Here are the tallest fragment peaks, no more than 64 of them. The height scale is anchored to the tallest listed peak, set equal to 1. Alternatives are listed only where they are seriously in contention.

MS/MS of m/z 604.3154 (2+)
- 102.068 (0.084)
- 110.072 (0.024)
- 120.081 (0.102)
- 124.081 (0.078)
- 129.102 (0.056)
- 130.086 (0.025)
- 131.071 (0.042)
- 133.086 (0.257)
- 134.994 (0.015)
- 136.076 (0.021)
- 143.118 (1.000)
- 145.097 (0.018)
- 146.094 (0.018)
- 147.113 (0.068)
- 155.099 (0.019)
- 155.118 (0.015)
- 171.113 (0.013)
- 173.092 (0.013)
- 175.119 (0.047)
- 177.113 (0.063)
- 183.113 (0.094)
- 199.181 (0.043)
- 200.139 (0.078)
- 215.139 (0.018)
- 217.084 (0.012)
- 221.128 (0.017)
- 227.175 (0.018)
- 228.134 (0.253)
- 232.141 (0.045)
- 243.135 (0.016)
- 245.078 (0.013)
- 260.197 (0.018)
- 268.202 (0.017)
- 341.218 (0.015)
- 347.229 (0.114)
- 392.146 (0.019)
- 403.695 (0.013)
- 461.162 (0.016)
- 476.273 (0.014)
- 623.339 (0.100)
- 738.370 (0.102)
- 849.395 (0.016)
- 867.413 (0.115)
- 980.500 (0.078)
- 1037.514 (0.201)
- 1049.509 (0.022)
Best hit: [Carbamidomethyl]-LGLEDFESLK
ID confidence: good
Alternative assignments: none in contention
Formula: C54H86N12O19 | Calculated monoisotopic mass: 1206.6132 Da | Precursor error: +2.5 ppm | From protein: Serine/threonine-protein kinase 38 (Stk38, Q91VJ4) | Residues: 84-93 | Taxon: Mus musculus | Observed mass: 1206.616 Da | Stretches of unproven order: none
Fragment matches:
143.118  a1
228.134  b2
1037.514  y9
867.413  y7
347.229  y3
120.081  immonium F
738.370  y6
623.339  y5
200.139  a2
980.500  y8
147.113  y1
129.102  y1-H2O
130.086  y1-NH3
392.146  internal EDF
215.139  internal LE-CO
260.197  y2
243.135  internal LE
849.395  y7-H2O
341.218  b3
476.273  y4
171.113  b1
245.078  internal ED
217.084  internal ES

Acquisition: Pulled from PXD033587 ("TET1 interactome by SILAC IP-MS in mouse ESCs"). organism=Mus musculus. The sample: material: embryonic stem cells; silac mix: Tet1 FLAG IP (light) vs empty vector IP (heavy). Enzyme used for proteolysis: trypsin. Spectra were acquired by HCD fragmentation; the instrument was LTQ Orbitrap Velos.